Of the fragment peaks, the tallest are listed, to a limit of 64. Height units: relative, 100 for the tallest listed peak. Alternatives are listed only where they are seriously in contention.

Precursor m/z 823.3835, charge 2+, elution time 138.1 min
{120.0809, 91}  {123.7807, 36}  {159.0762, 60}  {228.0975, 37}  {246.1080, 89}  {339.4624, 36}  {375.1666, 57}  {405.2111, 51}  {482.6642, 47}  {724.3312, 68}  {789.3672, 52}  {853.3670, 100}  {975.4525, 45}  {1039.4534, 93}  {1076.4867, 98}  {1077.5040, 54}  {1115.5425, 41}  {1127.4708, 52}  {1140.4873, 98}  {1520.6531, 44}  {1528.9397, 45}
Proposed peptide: TGSFLTWESM[Oxidation]ESVR (90%)
PTMs: oxidation on M10
Chemical formula: C71H108N18O25S
Error: +4.3 ppm
Share of listed intensity explained: 65%
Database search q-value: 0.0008
Neutral mass: 1644.752 Da
Residues the ladder does not order: T1-G2, F4-L5, S9-R14
Marked peaks: y6 at 724.33, y7 at 853.37, y8 at 1039.45, y9 at 1140.49, b2 at 159.08, b3 at 246.11, y7-CH4SO at 789.37, y8-CH4SO at 975.45, b3-H2O at 228.10, b4-H2O at 375.17, int(GSFL) at 405.21, F immonium at 120.08

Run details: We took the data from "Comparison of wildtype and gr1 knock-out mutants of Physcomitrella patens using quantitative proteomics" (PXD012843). Sample from Physcomitrium patens. The sample: material: protonema; treatment: low light; mixed genotypes: wild type background (plastid roGFP2 sensor line) and gr1 knockout. enzyme=trypsin. Spectra from Q Exactive, fragmentation method HCD.